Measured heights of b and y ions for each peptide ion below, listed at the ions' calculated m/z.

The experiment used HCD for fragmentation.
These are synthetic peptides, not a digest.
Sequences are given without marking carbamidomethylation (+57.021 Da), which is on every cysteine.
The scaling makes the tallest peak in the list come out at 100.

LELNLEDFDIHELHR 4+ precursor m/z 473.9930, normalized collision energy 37
productMz:175.119; height:53; annotation:y_1
productMz:243.134; height:89; annotation:b_2
productMz:312.178; height:20; annotation:y_2
productMz:346.185; height:78; annotation:y_5++
productMz:356.218; height:22; annotation:b_3
productMz:402.727; height:30; annotation:y_6++
productMz:425.262; height:43; annotation:y_3
productMz:460.241; height:25; annotation:y_7++
productMz:470.261; height:30; annotation:b_4
productMz:533.775; height:22; annotation:y_8++
productMz:554.305; height:77; annotation:y_4
productMz:583.345; height:14; annotation:b_5
productMz:591.289; height:22; annotation:y_9++
productMz:655.810; height:6; annotation:y_10++
productMz:691.363; height:100; annotation:y_5
productMz:804.448; height:21; annotation:y_6
productMz:919.474; height:18; annotation:y_7

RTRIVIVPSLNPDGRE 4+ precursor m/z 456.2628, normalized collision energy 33
productMz:148.060; height:2; annotation:y_1
productMz:287.135; height:31; annotation:y_5++
productMz:313.708; height:1; annotation:b_5++
productMz:344.156; height:2; annotation:y_6++
productMz:361.183; height:33; annotation:y_3
productMz:370.250; height:8; annotation:b_6++
productMz:419.785; height:41; annotation:b_7++
productMz:444.215; height:4; annotation:y_8++
productMz:468.311; height:8; annotation:b_8++
productMz:476.210; height:19; annotation:y_4
productMz:511.827; height:100; annotation:b_9++
productMz:568.369; height:27; annotation:b_10++
productMz:573.263; height:55; annotation:y_5
productMz:625.391; height:15; annotation:b_11++
productMz:687.306; height:6; annotation:y_6
productMz:838.562; height:2; annotation:b_7

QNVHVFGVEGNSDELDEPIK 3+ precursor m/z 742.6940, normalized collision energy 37
productMz:147.113; height:39; annotation:y_1
productMz:243.109; height:10; annotation:b_2
productMz:260.197; height:14; annotation:y_2
productMz:342.177; height:10; annotation:b_3
productMz:357.250; height:100; annotation:y_3
productMz:391.701; height:4; annotation:b_7++
productMz:479.236; height:31; annotation:b_4
productMz:486.292; height:27; annotation:y_4
productMz:578.305; height:27; annotation:b_5
productMz:601.319; height:34; annotation:y_5
productMz:714.403; height:33; annotation:y_6
productMz:725.373; height:13; annotation:b_6
productMz:782.394; height:32; annotation:b_7
productMz:843.446; height:27; annotation:y_7
productMz:881.463; height:19; annotation:b_8
productMz:958.473; height:24; annotation:y_8
productMz:992.487; height:4; annotation:y_18++
productMz:1010.505; height:4; annotation:b_9
productMz:1045.505; height:19; annotation:y_9
productMz:1049.508; height:3; annotation:y_19++
productMz:1067.527; height:4; annotation:b_10
productMz:1159.548; height:7; annotation:y_10
productMz:1216.569; height:12; annotation:y_11
productMz:1345.612; height:3; annotation:y_12

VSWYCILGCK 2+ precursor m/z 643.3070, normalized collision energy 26
productMz:147.113; height:7; annotation:y_1
productMz:187.108; height:25; annotation:b_2
productMz:307.143; height:8; annotation:y_2
productMz:364.165; height:51; annotation:y_3
productMz:373.187; height:11; annotation:b_3
productMz:457.217; height:5; annotation:y_7++
productMz:477.249; height:26; annotation:y_4
productMz:536.250; height:6; annotation:b_4
productMz:550.257; height:87; annotation:y_8++
productMz:590.333; height:19; annotation:y_5
productMz:593.773; height:17; annotation:y_9++
productMz:696.281; height:2; annotation:b_5
productMz:750.364; height:79; annotation:y_6
productMz:809.365; height:3; annotation:b_6
productMz:913.427; height:100; annotation:y_7
productMz:922.449; height:4; annotation:b_7
productMz:1099.506; height:49; annotation:y_8
productMz:1186.538; height:41; annotation:y_9

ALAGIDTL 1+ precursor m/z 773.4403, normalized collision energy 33
productMz:185.128; height:35; annotation:b_2
productMz:233.150; height:15; annotation:y_2
productMz:256.166; height:20; annotation:b_3
productMz:313.187; height:100; annotation:b_4
productMz:348.177; height:7; annotation:y_3
productMz:426.271; height:14; annotation:b_5
productMz:541.298; height:6; annotation:b_6
productMz:589.319; height:6; annotation:y_6

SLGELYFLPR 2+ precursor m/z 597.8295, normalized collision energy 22
productMz:175.119; height:3; annotation:y_1
productMz:201.123; height:87; annotation:b_2
productMz:258.145; height:20; annotation:b_3
productMz:272.172; height:64; annotation:y_2
productMz:385.256; height:40; annotation:y_3
productMz:387.187; height:50; annotation:b_4
productMz:404.739; height:6; annotation:y_6++
productMz:469.261; height:1; annotation:y_7++
productMz:497.771; height:10; annotation:y_8++
productMz:500.271; height:34; annotation:b_5
productMz:532.324; height:71; annotation:y_4
productMz:554.313; height:7; annotation:y_9++
productMz:663.335; height:15; annotation:b_6
productMz:695.388; height:100; annotation:y_5
productMz:808.472; height:55; annotation:y_6
productMz:810.403; height:8; annotation:b_7
productMz:923.487; height:8; annotation:b_8
productMz:937.514; height:10; annotation:y_7
productMz:994.536; height:97; annotation:y_8